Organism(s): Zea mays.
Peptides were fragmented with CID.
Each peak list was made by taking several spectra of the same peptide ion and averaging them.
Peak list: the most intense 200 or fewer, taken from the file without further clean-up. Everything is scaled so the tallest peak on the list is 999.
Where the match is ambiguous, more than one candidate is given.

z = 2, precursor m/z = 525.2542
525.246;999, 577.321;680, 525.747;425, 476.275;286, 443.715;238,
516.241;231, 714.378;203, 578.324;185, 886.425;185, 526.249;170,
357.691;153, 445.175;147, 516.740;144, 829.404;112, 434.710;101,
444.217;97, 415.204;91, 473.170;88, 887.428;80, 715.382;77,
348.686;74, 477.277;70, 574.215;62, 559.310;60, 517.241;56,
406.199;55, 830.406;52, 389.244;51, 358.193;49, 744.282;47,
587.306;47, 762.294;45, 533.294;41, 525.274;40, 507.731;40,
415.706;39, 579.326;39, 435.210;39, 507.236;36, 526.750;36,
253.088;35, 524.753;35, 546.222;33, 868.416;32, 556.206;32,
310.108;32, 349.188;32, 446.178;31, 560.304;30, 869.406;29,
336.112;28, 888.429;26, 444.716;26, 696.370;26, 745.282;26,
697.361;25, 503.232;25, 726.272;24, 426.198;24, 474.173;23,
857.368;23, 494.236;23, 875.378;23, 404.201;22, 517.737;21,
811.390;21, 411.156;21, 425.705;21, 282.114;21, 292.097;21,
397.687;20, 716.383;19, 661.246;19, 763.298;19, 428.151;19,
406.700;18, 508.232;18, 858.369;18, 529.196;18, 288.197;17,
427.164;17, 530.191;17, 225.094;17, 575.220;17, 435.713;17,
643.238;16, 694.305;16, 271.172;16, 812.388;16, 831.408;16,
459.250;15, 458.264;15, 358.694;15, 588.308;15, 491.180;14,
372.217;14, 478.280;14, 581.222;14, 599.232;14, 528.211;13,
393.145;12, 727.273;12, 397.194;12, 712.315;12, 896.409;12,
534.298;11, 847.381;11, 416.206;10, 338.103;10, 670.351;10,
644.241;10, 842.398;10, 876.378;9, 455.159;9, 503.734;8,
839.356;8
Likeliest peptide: YGDHTSTIR
Confidence in the match: 99%
Monoisotopic mass: 1048.4938 Da
Matched intensity: 89%
Bonds covered: 8 of 8
Order not fixed by the main ion series: none
Fragment assignments: 525.246 is precursor++, 577.321 is y5+, 525.747 is precursor++ iso1, 476.275 is y4+, 443.715 is y8++, 516.241 is precursor-H2O++, 714.378 is y6+, 578.324 is y5+ iso1, 886.425 is y8+, 526.249 is precursor++ iso2, 357.691 is y6++, 445.175 is a4+, 516.740 is precursor-H2O++ iso1, 829.404 is y7+, 434.710 is y8-H2O++, 444.217 is y8++ iso1, 415.204 is y7++, 473.170 is b4+, 887.428 is y8+ iso1, 715.382 is y6+ iso1, 348.686 is y6-H2O++, 477.277 is y4+ iso1, 574.215 is b5+, 559.310 is y5-H2O+, 517.241 is precursor-H2O++ iso2, 406.199 is y7-H2O++, 830.406 is y7+ iso1, 389.244 is y3+, 358.193 is y6++ iso1, 744.282 is b7-H2O+, 762.294 is b7+, 415.706 is y7++ iso1, 579.326 is y5+ iso2, 435.210 is y8-H2O++ iso1, 526.750 is precursor++ iso3, 253.088 is internal-DH, 546.222 is a5+, 868.416 is y8-H2O+, 556.206 is b5-H2O+, 310.108 is internal-GDH, 349.188 is y6-H2O++ iso1, 446.178 is a4+ iso1, 560.304 is y5-H2O+ iso1, 869.406 is y8-H2O+ iso1, 336.112 is b3+, 888.429 is y8+ iso2, 444.716 is y8++ iso2, 696.370 is y6-H2O+, 745.282 is b7-H2O+ iso1, 474.173 is b4+ iso1, 857.368 is b8-H2O+, 875.378 is b8+, 517.737 is precursor-H2O++ iso3, 811.390 is y7-H2O+, 411.156 is internal-GDHT, 716.383 is y6+ iso2, 661.246 is b6+, 763.298 is b7+ iso1, 406.700 is y7-H2O++ iso1, 858.369 is b8-H2O+ iso1, 288.197 is y2+, 225.094 is internal-DH-CO, 575.220 is b5+ iso1, 435.713 is y8-H2O++ iso2, 643.238 is b6-H2O+, 271.172 is y2-NH3+, 812.388 is y7-H2O+ iso1, 831.408 is y7+ iso2, 459.250 is y4-NH3+, 458.264 is y4-H2O+, 358.694 is y6++ iso2, 372.217 is y3-NH3+, 478.280 is y4+ iso2, 847.381 is a8+, 416.206 is y7++ iso2, 644.241 is b6-H2O+ iso1, 876.378 is b8+ iso1, 455.159 is b4-H2O+